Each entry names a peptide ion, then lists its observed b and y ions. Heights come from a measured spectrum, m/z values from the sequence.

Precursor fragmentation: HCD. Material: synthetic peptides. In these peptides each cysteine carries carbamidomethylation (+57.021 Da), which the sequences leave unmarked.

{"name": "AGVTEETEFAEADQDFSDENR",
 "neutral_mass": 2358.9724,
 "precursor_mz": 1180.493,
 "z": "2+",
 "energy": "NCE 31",
 "mz": [1902.762, 1672.672, 1543.630, 1396.561, 1325.524, 1196.481, 1125.444, 1035.463, 1010.417, 964.426, 882.359, 817.357, 767.332, 688.315, 620.263, 587.267, 533.231, 458.225, 418.204, 329.182, 289.162, 228.134, 175.119],
 "intensity": [10, 27, 71, 100, 84, 94, 61, 9, 72, 15, 38, 13, 72, 13, 43, 21, 26, 23, 59, 26, 37, 14, 31],
 "ion": ["y16", "y14", "y13", "y12", "y11", "y10", "y9", "b10", "y8", "b9", "y7", "b8", "y6", "b7", "y5", "b6", "y4", "b5", "y3", "b4", "y2", "b3", "y1"]}

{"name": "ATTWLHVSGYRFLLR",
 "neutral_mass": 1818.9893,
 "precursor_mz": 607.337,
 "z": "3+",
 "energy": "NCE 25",
 "mz": [824.460, 773.936, 680.896, 624.354, 555.825, 506.290, 173.092],
 "intensity": [44, 44, 67, 100, 22, 11, 22],
 "ion": ["y13++", "y12++", "y11++", "y10++", "y9++", "y8++", "b2"]}

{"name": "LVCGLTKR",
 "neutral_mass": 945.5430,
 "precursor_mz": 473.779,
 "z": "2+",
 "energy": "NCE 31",
 "mz": [833.466, 734.398, 574.367, 517.346, 430.212, 417.237, 404.262, 373.190, 367.703, 303.214, 287.687, 213.160, 175.119],
 "intensity": [10, 100, 28, 4, 1, 25, 7, 4, 51, 2, 1, 16, 16],
 "ion": ["y7", "y6", "y5", "y4", "b4", "y7++", "y3", "b3", "y6++", "y2", "y5++", "b2", "y1"]}

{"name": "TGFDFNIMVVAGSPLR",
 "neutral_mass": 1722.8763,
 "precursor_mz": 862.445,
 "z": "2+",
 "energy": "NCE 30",
 "mz": [1418.746, 1303.719, 1156.651, 1042.608, 1025.476, 929.524, 926.408, 798.483, 795.367, 699.415, 682.283, 600.346, 568.240, 529.309, 472.288, 421.172, 385.256, 306.145, 175.119, 159.076],
 "intensity": [12, 13, 35, 32, 3, 100, 4, 41, 12, 47, 8, 41, 7, 22, 5, 20, 11, 6, 6, 5],
 "ion": ["y13", "y12", "y11", "y10", "b9", "y9", "b8", "y8", "b7", "y7", "b6", "y6", "b5", "y5", "y4", "b4", "y3", "b3", "y1", "b2"]}

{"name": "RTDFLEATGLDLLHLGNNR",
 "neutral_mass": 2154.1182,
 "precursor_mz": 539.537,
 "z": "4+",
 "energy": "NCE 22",
 "mz": [991.484, 833.415, 762.378, 761.902, 710.369, 697.381, 666.843, 661.862, 633.336, 611.339, 582.828, 573.310, 526.286, 520.251, 508.271, 467.735, 465.256, 460.226, 441.577, 417.211, 403.205, 381.693, 373.183, 355.688, 317.171],
 "intensity": [2, 23, 60, 31, 6, 55, 2, 77, 40, 100, 20, 5, 22, 47, 2, 13, 6, 5, 19, 13, 2, 14, 4, 3, 8],
 "ion": ["b9", "b7", "b6", "y14++", "y6", "y13++", "b12++", "y12++", "b5", "y11++", "y10++", "y5", "y9++", "b4", "y14+++", "b8++", "y13+++", "y4", "y12+++", "b7++", "y3", "b6++", "b3", "y6++", "b5++"]}

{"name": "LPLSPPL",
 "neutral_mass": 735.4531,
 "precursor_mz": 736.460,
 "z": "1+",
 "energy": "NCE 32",
 "mz": [623.376, 508.313, 413.239, 411.260, 326.207, 324.228, 229.155, 211.144],
 "intensity": [3, 4, 9, 8, 100, 2, 19, 6],
 "ion": ["y6", "b5", "y4", "b4", "y3", "b3", "y2", "b2"]}

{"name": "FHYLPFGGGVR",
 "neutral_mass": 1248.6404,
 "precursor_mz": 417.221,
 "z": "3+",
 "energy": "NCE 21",
 "mz": [805.403, 689.373, 658.335, 592.320, 561.282, 448.198, 445.252, 431.716, 388.230, 345.190, 331.209, 329.671, 285.135, 274.187, 223.130, 194.619, 175.119, 166.108],
 "intensity": [3, 1, 18, 18, 45, 14, 100, 2, 18, 10, 10, 16, 4, 2, 8, 5, 3, 1],
 "ion": ["b6", "y7", "b5", "y6", "b4", "b3", "y5", "b7++", "y4", "y7++", "y3", "b5++", "b2", "y2", "y5++", "y4++", "y1", "y3++"]}

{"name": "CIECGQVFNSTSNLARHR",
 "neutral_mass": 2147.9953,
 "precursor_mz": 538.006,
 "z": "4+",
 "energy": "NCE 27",
 "mz": [847.344, 748.275, 701.371, 651.837, 620.217, 578.302, 563.195, 521.281, 477.765, 434.894, 427.241, 403.165, 274.122, 175.119],
 "intensity": [21, 28, 32, 99, 7, 100, 6, 37, 12, 7, 6, 5, 2, 4],
 "ion": ["b7", "b6", "y12++", "y11++", "b5", "y10++", "b4", "y9++", "y8++", "y11+++", "y7++", "b3", "b2", "y1"]}

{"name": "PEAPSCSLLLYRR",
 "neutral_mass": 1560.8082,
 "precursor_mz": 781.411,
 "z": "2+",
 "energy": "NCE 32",
 "mz": [1387.704, 1335.720, 1264.683, 920.568, 732.885, 668.364, 632.845, 607.367, 540.803, 298.140, 227.103, 175.119],
 "intensity": [7, 2, 7, 3, 8, 100, 32, 3, 3, 25, 32, 27],
 "ion": ["b12", "y11", "y10", "y7", "y12++", "y11++", "y10++", "y4", "y8++", "b3", "b2", "y1"]}

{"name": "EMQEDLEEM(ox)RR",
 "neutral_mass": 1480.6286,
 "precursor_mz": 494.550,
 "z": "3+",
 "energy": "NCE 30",
 "mz": [676.800, 611.280, 547.251, 482.729, 478.255, 425.216, 368.674, 304.153, 261.090, 239.631, 175.119],
 "intensity": [10, 91, 100, 59, 2, 43, 15, 9, 2, 7, 8],
 "ion": ["y10++", "y9++", "y8++", "y7++", "y3", "y6++", "y5++", "y4++", "b2", "y3++", "y1"]}

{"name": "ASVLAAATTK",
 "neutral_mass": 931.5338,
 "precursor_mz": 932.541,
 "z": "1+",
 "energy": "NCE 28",
 "mz": [675.404, 584.340, 562.320, 513.303, 491.282, 442.266, 420.245, 371.229, 349.208],
 "intensity": [59, 43, 64, 77, 92, 49, 100, 56, 86],
 "ion": ["y7", "b7", "y6", "b6", "y5", "b5", "y4", "b4", "y3"]}

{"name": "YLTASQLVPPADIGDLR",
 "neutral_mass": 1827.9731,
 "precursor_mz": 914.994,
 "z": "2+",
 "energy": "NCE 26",
 "mz": [1451.785, 1380.748, 1293.716, 1165.658, 1052.573, 953.505, 876.483, 856.452, 777.414, 759.400, 664.330, 573.336, 536.271, 477.256, 378.202, 288.203, 277.155],
 "intensity": [1, 3, 3, 8, 15, 100, 6, 2, 7, 4, 4, 6, 1, 2, 2, 7, 4],
 "ion": ["y14", "y13", "y12", "y11", "y10", "y9", "b8", "y8", "b7", "y7", "b6", "y5", "b5", "y9++", "b3", "y2", "b2"]}